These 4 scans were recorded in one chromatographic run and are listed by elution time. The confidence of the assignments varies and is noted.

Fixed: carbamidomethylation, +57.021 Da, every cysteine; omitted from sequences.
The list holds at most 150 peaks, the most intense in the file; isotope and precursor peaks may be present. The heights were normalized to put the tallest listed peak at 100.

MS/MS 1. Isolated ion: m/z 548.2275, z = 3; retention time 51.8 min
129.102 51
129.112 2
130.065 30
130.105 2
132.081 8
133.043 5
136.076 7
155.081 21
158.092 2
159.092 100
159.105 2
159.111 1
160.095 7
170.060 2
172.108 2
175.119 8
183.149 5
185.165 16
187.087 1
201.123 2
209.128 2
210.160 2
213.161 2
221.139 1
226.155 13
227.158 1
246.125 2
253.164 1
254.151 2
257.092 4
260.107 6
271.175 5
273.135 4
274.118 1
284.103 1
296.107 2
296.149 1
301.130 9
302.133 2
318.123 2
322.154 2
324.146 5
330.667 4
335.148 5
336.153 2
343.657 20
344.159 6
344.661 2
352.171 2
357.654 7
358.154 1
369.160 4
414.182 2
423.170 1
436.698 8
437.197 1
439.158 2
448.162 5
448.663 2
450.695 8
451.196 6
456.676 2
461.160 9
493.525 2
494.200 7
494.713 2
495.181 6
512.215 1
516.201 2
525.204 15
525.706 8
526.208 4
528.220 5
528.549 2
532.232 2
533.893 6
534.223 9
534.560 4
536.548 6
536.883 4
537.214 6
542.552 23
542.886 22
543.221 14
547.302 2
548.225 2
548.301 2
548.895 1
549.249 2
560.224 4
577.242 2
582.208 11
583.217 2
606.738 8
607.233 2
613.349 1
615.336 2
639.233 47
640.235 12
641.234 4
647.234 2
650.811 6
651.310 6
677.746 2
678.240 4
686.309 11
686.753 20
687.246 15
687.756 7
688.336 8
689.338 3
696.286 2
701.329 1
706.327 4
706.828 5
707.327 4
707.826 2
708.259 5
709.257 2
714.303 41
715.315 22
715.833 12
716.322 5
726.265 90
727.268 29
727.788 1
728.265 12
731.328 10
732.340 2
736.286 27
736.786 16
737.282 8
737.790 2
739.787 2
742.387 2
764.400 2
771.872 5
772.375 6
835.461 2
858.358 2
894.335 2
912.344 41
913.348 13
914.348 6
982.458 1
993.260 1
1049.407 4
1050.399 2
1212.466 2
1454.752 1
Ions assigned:
* 175.119 = y1 +R
* 335.148 = y2 +C
* 495.181 = y3 +C
* 582.208 = y4 +S
* 639.233 = y5 +G
* 726.265 = y6 +S
* 912.344 = y7 +W
* 456.676 = y7++
* 1049.407 = y8 +H
* 525.204 = y8++
* 1212.466 = y9 +Y
* 606.738 = y9++
* 686.753 = y10++ +C
* 736.286 = y11++ +V
* 172.108 = b1 +[+43.0058]-K
* 271.175 = b2 +V
* 731.328 = b5 +CYH
* 158.092 = y1-NH3
* 318.123 = y2-NH3
* 708.259 = y6-H2O
* 894.335 = y7-H2O
* 448.162 = y7-NH3++
* 516.201 = y8-H2O++
* 677.746 = y10-H2O++
* 678.240 = y10-NH3++
* 253.164 = b2-H2O
* 254.151 = b2-NH3
* 414.182 = b3-NH3
* 577.242 = b4-NH3
* 714.303 = b5-NH3
* 357.654 = b5-NH3++
* 450.695 = b6-NH3++
* 542.552 = parent-NH3+++
* 548.225 = parent+++
* 246.125 = int(WS-CO)
* 260.107 = int(VC)
* 273.135 = int(YH-CO)
* 274.118 = int(WS)
* 296.149 = int(HW-CO)
* 301.130 = int(YH)
* 324.146 = int(HW)
* 423.170 = int(VCY)
* 461.160 = int(CYH)
* 560.224 = int(VCYH)
* 129.112 = imm. R
* 133.043 = imm. C(cam)
* 136.076 = imm. Y
* 159.092 = imm. W
* 160.095 = imm. W iso1
* 302.133 = int(YH) iso1
* 336.153 = y2 iso1
* 358.154 = b5-NH3++ iso1
* 448.663 = y7-NH3++ iso1
* 451.196 = b6-NH3++ iso1
* 525.706 = y8++ iso1
* 526.208 = y8++ iso2
* 542.886 = parent-NH3+++ iso1
* 543.221 = parent-NH3+++ iso2
* 583.217 = y4 iso1
* 640.235 = y5 iso1
* 641.234 = y5 iso2
* 709.257 = y6-H2O iso1
* 727.268 = y6 iso1
* 728.265 = y6 iso2
* 736.786 = y11++ iso1
* 737.282 = y11++ iso2
* 737.790 = y11++ iso3
* 913.348 = y7 iso1
* 914.348 = y7 iso2
Leading candidate: [+43.0058]-KVCYHWSGSCCR, probability 90%

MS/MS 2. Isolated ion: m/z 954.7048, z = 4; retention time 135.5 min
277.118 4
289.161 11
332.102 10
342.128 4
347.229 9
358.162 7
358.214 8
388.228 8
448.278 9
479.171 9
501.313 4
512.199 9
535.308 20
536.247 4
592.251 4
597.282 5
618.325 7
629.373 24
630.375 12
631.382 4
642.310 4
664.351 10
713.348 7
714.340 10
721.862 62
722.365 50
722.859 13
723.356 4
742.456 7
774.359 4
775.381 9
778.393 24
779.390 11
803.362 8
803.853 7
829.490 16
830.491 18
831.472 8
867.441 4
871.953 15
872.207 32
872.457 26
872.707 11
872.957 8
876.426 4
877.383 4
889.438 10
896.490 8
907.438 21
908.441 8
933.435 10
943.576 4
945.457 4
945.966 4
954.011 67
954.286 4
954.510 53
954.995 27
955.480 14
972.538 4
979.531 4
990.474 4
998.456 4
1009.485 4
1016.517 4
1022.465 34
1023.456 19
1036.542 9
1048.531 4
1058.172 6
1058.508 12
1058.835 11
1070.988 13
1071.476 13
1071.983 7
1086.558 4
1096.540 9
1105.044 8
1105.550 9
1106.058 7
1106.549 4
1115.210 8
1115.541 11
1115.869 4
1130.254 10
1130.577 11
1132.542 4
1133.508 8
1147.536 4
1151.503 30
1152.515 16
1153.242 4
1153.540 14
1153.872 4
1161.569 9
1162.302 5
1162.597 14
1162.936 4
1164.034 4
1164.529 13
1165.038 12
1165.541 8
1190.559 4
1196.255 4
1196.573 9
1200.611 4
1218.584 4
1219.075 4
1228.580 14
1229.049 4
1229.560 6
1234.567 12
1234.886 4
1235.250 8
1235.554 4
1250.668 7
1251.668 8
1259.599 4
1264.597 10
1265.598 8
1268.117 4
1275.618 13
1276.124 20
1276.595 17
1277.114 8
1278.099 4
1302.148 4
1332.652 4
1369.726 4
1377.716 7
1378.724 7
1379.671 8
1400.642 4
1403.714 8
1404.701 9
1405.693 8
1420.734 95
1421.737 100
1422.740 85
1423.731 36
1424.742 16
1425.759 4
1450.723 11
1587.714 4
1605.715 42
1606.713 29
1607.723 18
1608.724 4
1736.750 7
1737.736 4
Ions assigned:
* 347.229 = y3 +LSK
* 448.278 = y4 +T
* 535.308 = y5 +S
* 664.351 = y6 +E
* 778.393 = y7 +N
* 907.438 = y8 +E
* 1022.465 = y9 +D
* 1151.503 = y10 +E
* 1264.597 = y11 +I
* 1605.715 = y14 +PED
* 803.362 = y14++
* 1736.750 = y15 +M
* 1070.988 = y18++ +FEK
* 1164.034 = y20++ +SV
* 1278.099 = y22++ +VE
* 933.435 = y24+++ +DK
* 1058.172 = y27+++ +FNI
* 358.162 = b3 +LDE
* 642.310 = b6 +NGL
* 1016.517 = b9 +FNI
* 1105.044 = b19++
* 1275.618 = b22++ +PED
* 889.438 = y8-H2O
* 1133.508 = y10-H2O
* 1587.714 = y14-H2O
* 512.199 = b5-NH3
* 1096.540 = b19-NH3++
* 342.128 = int(PED)
* 779.390 = y7 iso1
* 908.441 = y8 iso1
* 1058.508 = y27+++ iso1
* 1058.835 = y27+++ iso2
* 1105.550 = b19++ iso1
* 1106.058 = b19++ iso2
* 1152.515 = y10 iso1
* 1164.529 = y20++ iso1
* 1165.038 = y20++ iso2
* 1165.541 = y20++ iso3
* 1265.598 = y11 iso1
* 1276.124 = b22++ iso1
* 1606.713 = y14 iso1
* 1607.723 = y14 iso2
* 1608.724 = y14 iso3
Leading candidate: LDENGLFNIDKVESVFEKMPEDIEDENESTLSK at M+2, probability 95%

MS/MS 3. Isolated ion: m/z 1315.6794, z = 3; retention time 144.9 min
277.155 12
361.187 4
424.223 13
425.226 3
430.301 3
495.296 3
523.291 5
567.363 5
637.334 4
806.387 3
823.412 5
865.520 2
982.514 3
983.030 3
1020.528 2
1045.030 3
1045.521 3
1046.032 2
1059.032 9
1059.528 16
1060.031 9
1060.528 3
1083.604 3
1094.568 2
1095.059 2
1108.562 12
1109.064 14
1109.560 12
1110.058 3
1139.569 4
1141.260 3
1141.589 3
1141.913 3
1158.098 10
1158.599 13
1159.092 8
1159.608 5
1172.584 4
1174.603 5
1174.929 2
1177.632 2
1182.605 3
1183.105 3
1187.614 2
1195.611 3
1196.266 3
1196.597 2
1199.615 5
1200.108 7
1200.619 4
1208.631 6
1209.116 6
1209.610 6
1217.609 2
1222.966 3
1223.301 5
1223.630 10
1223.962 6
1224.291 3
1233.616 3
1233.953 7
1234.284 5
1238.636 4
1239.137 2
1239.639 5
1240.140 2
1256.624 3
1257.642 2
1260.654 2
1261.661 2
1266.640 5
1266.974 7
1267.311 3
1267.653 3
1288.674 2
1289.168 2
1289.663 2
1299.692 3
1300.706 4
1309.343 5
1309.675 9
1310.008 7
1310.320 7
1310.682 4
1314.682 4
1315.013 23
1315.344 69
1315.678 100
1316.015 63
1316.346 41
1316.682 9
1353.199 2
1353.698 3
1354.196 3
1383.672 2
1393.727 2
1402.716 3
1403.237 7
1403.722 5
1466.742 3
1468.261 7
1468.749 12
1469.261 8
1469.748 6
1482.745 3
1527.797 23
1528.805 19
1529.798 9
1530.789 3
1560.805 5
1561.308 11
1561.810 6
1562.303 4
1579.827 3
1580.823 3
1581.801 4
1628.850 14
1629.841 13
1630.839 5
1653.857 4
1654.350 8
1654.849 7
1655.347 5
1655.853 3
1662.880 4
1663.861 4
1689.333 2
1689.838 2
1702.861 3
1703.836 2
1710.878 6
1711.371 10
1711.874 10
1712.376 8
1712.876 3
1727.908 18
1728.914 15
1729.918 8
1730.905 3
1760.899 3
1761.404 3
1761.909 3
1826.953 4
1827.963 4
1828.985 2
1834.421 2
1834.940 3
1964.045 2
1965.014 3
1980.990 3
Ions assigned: no assignments
Leading candidate: no reliable match

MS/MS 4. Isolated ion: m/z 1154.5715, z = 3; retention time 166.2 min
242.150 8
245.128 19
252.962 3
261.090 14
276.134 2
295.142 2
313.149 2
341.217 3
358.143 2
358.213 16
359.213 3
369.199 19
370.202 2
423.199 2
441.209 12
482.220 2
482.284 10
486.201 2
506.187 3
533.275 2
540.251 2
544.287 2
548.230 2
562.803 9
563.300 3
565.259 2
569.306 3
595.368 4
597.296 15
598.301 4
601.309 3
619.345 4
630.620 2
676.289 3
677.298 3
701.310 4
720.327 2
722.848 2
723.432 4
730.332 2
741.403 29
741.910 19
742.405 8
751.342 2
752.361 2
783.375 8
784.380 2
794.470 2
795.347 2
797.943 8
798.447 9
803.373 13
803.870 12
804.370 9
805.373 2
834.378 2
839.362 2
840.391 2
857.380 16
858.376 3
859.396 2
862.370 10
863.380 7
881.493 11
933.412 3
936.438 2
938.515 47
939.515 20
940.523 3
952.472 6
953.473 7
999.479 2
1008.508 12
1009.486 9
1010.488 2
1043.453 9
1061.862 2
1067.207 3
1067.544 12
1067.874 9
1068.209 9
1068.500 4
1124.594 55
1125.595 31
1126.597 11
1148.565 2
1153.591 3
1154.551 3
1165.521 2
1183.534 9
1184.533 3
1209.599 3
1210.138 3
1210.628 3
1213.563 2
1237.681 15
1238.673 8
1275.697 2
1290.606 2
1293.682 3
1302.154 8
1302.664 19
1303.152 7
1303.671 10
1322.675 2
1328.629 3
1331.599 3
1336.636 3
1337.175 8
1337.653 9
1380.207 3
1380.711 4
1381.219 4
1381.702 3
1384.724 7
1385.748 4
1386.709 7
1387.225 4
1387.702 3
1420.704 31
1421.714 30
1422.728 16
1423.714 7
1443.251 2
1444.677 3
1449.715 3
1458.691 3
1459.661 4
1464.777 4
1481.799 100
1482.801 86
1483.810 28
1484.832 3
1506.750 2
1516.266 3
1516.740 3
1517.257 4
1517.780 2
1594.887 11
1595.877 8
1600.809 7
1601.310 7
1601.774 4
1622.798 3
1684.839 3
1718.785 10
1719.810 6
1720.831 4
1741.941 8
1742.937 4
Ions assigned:
* 369.199 = y3 +GHR
* 482.284 = y4 +I
* 595.368 = y5 +L
* 723.432 = y6 +Q
* 794.470 = y7 +A
* 881.493 = y8 +S
* 938.515 = y9 +G
* 1124.594 = y10 +W
* 562.803 = y10++
* 1237.681 = y11 +I
* 619.345 = y11++
* 1481.799 = y13 +PF
* 741.403 = y13++
* 1594.887 = y14 +L
* 797.943 = y14++
* 1741.941 = y15 +F
* 1302.154 = y22++
* 1380.207 = y24++ +GV
* 1516.266 = y27++ +GSQ
* 1067.207 = y29+++ +PA
* 261.090 = b2 +ME
* 358.143 = b3 +P
* 486.201 = b5 +AG
* 857.380 = b9
* 1043.453 = b10 +W
* 1213.563 = b12 +GL
* 1464.777 = y13-NH3
* 839.362 = b9-H2O
* 242.150 = int(QL)
* 245.128 = int(PF)
* 276.134 = int(FQ)
* 313.149 = int(PAGS)
* 358.213 = int(FLP)
* 423.199 = int(FQF)
* 441.209 = int(PAGSQ)
* 506.187 = int(DDFQ)
* 544.287 = int(PFIW)
* 601.309 = int(PFIWG)
* 359.213 = int(FLP) iso1
* 370.202 = y3 iso1
* 563.300 = y10++ iso1
* 741.910 = y13++ iso1
* 742.405 = y13++ iso2
* 798.447 = y14++ iso1
* 858.376 = b9 iso1
* 939.515 = y9 iso1
* 940.523 = y9 iso2
* 1067.544 = y29+++ iso1
* 1067.874 = y29+++ iso2
* 1068.209 = y29+++ iso3
* 1125.595 = y10 iso1
* 1126.597 = y10 iso2
* 1302.664 = y22++ iso1
* 1380.711 = y24++ iso1
* 1381.219 = y24++ iso2
* 1482.801 = y13 iso1
* 1483.810 = y13 iso2
* 1595.877 = y14 iso1
* 1742.937 = y15 iso1
Leading candidate: MEPAGSQGVWGLDDFQFLPFIWGSAQLIGHR at M+2, probability 99%

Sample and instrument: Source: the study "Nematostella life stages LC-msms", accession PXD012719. The sample was taken from Nematostella vectensis. Proteolysis was carried out with trypsin. Run on Q Exactive, fragmented with HCD.